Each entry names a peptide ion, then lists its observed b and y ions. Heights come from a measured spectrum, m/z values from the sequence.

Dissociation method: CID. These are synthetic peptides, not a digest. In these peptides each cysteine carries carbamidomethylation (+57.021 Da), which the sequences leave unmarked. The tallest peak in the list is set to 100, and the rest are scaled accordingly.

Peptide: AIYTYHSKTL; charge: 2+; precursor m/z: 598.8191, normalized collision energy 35
185.128: 5 (b2)
233.150: 14 (y2)
348.192: 6 (b3)
361.245: 5 (y3)
374.703: 2 (y6²⁺)
425.227: 3 (y7²⁺)
448.277: 12 (y4)
449.239: 9 (b4)
482.748: 3 (b8²⁺)
506.759: 100 (y8²⁺)
533.272: 79 (b9²⁺)
563.301: 8 (y9²⁺)
585.336: 21 (y5)
612.303: 2 (b5)
748.399: 20 (y6)
749.362: 22 (b6)
836.394: 8 (b7)
849.446: 32 (y7)
964.489: 51 (b8)
1012.510: 45 (y8)
1065.536: 2 (b9)

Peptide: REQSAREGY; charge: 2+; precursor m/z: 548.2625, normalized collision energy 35
182.081: 27 (y1)
239.103: 41 (y2)
286.151: 14 (b2)
341.661: 5 (y6²⁺)
364.694: 100 (b6²⁺)
368.145: 9 (y3)
414.210: 27 (b3)
429.215: 82 (b7²⁺)
457.726: 86 (b8²⁺)
470.212: 73 (y8²⁺)
501.242: 36 (b4)
524.246: 18 (y4)
572.279: 45 (b5)
595.283: 9 (y5)
682.315: 36 (y6)
810.374: 82 (y7)
939.417: 32 (y8)

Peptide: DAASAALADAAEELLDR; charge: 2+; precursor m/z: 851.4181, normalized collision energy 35
290.146: 25 (y2)
345.140: 2 (b4)
403.230: 32 (y3)
416.178: 4 (b5)
487.215: 15 (b6)
516.314: 28 (y4)
600.299: 33 (b7)
608.314: 1 (y11²⁺)
643.833: 1 (y12²⁺)
645.357: 35 (y5)
671.336: 40 (b8)
722.868: 5 (y14²⁺)
758.386: 3 (y15²⁺)
774.399: 58 (y6)
786.363: 23 (b9)
793.905: 1 (y16²⁺)
845.436: 32 (y7)
857.400: 7 (b10)
916.473: 34 (y8)
928.437: 39 (b11)
1031.500: 91 (y9)
1057.480: 24 (b12)
1102.537: 100 (y10)
1186.522: 24 (b13)
1215.622: 39 (y11)
1286.659: 29 (y12)
1299.606: 35 (b14)
1357.696: 5 (y13)
1412.690: 48 (b15)
1444.728: 3 (y14)
1527.717: 10 (b16)

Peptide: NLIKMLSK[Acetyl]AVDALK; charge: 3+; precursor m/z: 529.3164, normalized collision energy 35
228.134: 8 (b2)
331.234: 1 (y3)
341.218: 4 (b3)
393.740: 3 (y7²⁺)
437.256: 4 (y8²⁺)
446.261: 3 (y4)
485.791: 3 (b8²⁺)
493.798: 1 (y9²⁺)
521.310: 3 (b9²⁺)
545.329: 6 (y5)
570.844: 1 (b10²⁺)
616.366: 8 (y6)
623.365: 12 (y11²⁺)
663.876: 2 (b12²⁺)
679.907: 100 (y12²⁺)
713.438: 2 (b6)
720.418: 1 (b13²⁺)
736.449: 1 (y13²⁺)

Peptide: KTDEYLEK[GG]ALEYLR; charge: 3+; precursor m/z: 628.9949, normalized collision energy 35
230.150: 1 (b2)
288.203: 8 (y2)
345.177: 4 (b3)
347.200: 2 (y5²⁺)
375.687: 2 (b6²⁺)
382.719: 1 (y6²⁺)
451.266: 47 (y3)
474.219: 7 (b4)
503.788: 45 (y7²⁺)
561.277: 23 (b8²⁺)
568.309: 8 (y8²⁺)
580.309: 88 (y4)
596.796: 19 (b9²⁺)
637.283: 16 (b5)
653.338: 19 (b10²⁺)
693.393: 95 (y5)
706.383: 5 (y10²⁺)
717.859: 22 (b11²⁺)
750.367: 41 (b6)
764.430: 71 (y6)
770.904: 7 (y11²⁺)
799.391: 5 (b12²⁺)
828.417: 9 (y12²⁺)
855.933: 8 (b13²⁺)
879.409: 100 (b7)
1006.568: 6 (y7)
1121.547: 3 (b8)
1135.611: 3 (y8)
1192.584: 2 (b9)

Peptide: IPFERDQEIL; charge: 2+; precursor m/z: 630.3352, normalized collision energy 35
211.144: 2 (b2)
245.186: 6 (y2)
358.213: 1 (b3)
374.229: 3 (y3)
387.211: 2 (y6²⁺)
443.725: 2 (b7²⁺)
451.733: 22 (y7²⁺)
487.255: 3 (b4)
502.287: 3 (y4)
508.246: 100 (b8²⁺)
525.267: 2 (y8²⁺)
564.788: 82 (b9²⁺)
573.793: 65 (y9²⁺)
643.356: 2 (b5)
758.383: 5 (b6)
773.415: 5 (y6)
886.442: 5 (b7)
902.458: 11 (y7)
1015.484: 34 (b8)
1049.526: 12 (y8)
1128.568: 6 (b9)
1146.579: 5 (y9)

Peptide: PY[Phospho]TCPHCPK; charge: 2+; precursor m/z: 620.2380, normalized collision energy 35
244.166: 34 (y2)
341.090: 39 (b2)
399.673: 7 (y6²⁺)
404.196: 41 (y3)
418.643: 11 (b6²⁺)
442.137: 18 (b3)
450.197: 2 (y7²⁺)
498.659: 34 (b7²⁺)
541.255: 13 (y4)
547.185: 3 (b8²⁺)
571.712: 61 (y8²⁺)
602.168: 100 (b4)
638.308: 57 (y5)
699.221: 2 (b5)
798.339: 18 (y6)
836.280: 41 (b6)
899.386: 69 (y7)
996.310: 67 (b7)
1093.363: 3 (b8)
1142.416: 6 (y8)

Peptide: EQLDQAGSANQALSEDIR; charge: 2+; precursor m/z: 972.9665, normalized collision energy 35
288.203: 13 (y2)
371.193: 1 (b3)
403.230: 16 (y3)
486.219: 2 (b4)
532.273: 16 (y4)
602.302: 2 (y11²⁺)
614.278: 4 (b5)
619.305: 100 (y5)
666.331: 2 (y13²⁺)
685.315: 15 (b6)
730.360: 5 (y14²⁺)
732.389: 46 (y6)
742.337: 6 (b7)
787.874: 7 (y15²⁺)
803.426: 45 (y7)
829.369: 6 (b8)
844.416: 15 (y16²⁺)
900.406: 13 (b9)
931.484: 20 (y8)
1014.449: 5 (b10)
1045.527: 55 (y9)
1116.564: 38 (y10)
1142.507: 9 (b11)
1203.596: 23 (y11)
1213.544: 10 (b12)
1260.618: 84 (y12)
1326.628: 32 (b13)
1331.655: 44 (y13)
1413.661: 5 (b14)
1459.714: 13 (y14)
1542.703: 7 (b15)
1574.740: 13 (y15)
1657.730: 9 (b16)
1687.825: 2 (y16)
1770.814: 5 (b17)